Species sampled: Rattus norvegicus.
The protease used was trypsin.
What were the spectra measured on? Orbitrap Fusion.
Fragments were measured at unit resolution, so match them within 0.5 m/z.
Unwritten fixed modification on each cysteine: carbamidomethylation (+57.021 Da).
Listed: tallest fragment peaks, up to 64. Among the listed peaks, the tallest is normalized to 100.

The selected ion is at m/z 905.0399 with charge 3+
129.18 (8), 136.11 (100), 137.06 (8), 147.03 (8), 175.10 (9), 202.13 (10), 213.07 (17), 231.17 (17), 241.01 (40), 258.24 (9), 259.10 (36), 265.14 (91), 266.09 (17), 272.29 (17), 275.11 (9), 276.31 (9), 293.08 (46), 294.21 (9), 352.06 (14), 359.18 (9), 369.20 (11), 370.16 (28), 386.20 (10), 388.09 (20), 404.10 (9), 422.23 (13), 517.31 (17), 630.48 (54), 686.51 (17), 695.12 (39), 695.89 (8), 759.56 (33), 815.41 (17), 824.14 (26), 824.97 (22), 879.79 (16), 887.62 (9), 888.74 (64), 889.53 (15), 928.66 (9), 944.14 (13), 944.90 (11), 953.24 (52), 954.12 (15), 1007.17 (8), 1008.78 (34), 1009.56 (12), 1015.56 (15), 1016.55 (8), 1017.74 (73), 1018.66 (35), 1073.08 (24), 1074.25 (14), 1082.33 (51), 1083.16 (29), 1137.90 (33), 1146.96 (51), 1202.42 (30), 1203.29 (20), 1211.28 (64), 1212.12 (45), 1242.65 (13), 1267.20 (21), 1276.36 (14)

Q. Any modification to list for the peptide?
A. No.

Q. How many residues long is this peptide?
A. Peptide length = 22 residues.

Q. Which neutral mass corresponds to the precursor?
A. First m/z − 1.00728, then × 3: 2712.098 Da.

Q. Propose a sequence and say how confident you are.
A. YEEEEEEEEEEGGISTQQCRPR
Confidence: 99%

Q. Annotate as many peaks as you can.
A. 136.11 immonium Y, 175.10 y1, 265.14 a2, 272.29 y2, 275.11 b2-H2O, 293.08 b2, 404.10 b3-H2O, 422.23 b3, 630.48 y11^2, 695.12 y12^2, 759.56 y13^2, 824.14 y14^2, 888.74 y15^2, 944.14 y16-H2O^2, 953.24 y16^2, 1015.56 y8-NH3, 1016.55 y8-NH3+i, 1017.74 y17^2, 1073.08 y18-H2O^2, 1082.33 y18^2, 1146.96 y19^2, 1202.42 y10, 1203.29 y10+i, 1211.28 y20^2, 1242.65 y11-NH3

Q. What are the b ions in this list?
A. b2 and b3.

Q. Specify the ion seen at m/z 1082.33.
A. That's y18^2 at m/z 1082.33, in other words the last 18 residues (EEEEEEEGGISTQQCRPR), charge 2+.

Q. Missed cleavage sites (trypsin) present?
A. There are none.